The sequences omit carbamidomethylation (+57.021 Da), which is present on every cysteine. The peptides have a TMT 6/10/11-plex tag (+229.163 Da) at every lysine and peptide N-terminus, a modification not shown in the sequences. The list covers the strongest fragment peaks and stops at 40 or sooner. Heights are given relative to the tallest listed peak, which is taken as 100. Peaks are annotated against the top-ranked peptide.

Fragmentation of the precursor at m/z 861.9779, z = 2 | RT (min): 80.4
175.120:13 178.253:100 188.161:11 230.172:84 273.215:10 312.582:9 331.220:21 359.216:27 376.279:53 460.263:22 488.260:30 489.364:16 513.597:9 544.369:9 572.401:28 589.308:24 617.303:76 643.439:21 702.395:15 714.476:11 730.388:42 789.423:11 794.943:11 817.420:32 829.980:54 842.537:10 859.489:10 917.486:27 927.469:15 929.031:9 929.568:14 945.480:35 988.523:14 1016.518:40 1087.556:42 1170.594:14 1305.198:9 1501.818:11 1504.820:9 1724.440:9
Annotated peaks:
230.17	intact tag
331.22	a1+
359.22	b1+
376.28	y1+
460.26	a2+
488.26	b2+
489.36	y2+
572.40	y3-CH4SO+
589.31	a3+
617.30	b3+
643.44	y4-CH4SO+
702.40	a4+
714.48	y5-CH4SO+
730.39	b4+
789.42	a5+
817.42	b5+
829.98	parent-CH4SO++
842.54	y6-CH4SO+
917.49	a6+
927.47	b6-H2O+
929.57	y7-CH4SO+
945.48	b6+
988.52	a7+
1016.52	b7+
1087.56	b8+
1170.59	b9-CH4SO+
Candidates, best first:
1. EEELSQAAM(+15.99)LK - 99%
PTMs: oxidation on M9; Theoretical neutral mass: 1721.9275 Da; Precursor mass error: +8.0 ppm; Share of listed intensity explained: 77%; Cleavages seen: 10 of 10; Taxon: Desulfitobacterium hafniense; Neutral mass: 1721.941 Da; Residues whose order the peaks leave open: none

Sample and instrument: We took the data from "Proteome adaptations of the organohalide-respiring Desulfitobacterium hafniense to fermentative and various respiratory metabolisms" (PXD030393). Origin (species): Desulfitobacterium hafniense DCB-2. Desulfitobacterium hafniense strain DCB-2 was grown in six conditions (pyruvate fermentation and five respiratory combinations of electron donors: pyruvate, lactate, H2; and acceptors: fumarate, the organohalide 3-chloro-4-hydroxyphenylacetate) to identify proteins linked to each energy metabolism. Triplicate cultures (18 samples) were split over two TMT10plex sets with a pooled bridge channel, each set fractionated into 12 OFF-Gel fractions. Recorded for this sample: strain: DCB-2; material: cells; extract: OFF-Gel peptide fraction; fraction: 01. Enzyme used for proteolysis: trypsin. These are HCD spectra acquired on Orbitrap Fusion Lumos.